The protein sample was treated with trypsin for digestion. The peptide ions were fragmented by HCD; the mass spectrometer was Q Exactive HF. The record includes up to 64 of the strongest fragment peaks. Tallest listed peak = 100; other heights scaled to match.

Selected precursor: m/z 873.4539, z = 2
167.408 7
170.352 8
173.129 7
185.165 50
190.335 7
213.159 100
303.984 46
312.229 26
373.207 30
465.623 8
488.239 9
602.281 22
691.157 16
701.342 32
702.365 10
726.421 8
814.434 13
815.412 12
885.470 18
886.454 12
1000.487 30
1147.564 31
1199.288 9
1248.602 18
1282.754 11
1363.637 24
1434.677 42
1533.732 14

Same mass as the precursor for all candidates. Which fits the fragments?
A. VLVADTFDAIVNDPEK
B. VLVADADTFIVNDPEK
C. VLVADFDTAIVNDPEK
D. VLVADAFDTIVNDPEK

A

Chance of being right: 99%
Labelled peaks:
| m/z | ion |
|---|---|
| 185.165 | a2 |
| 213.159 | b2 |
| 312.229 | b3 |
| 373.207 | y3 |
| 488.239 | y4 |
| 602.281 | y5 |
| 701.342 | y6 |
| 814.434 | y7 |
| 815.412 | y15-NH3++ |
| 885.470 | y8 |
| 1000.487 | y9 |
| 1147.564 | y10 |
| 1248.602 | y11 |
| 1363.637 | y12 |
| 1434.677 | y13 |
| 1533.732 | y14 |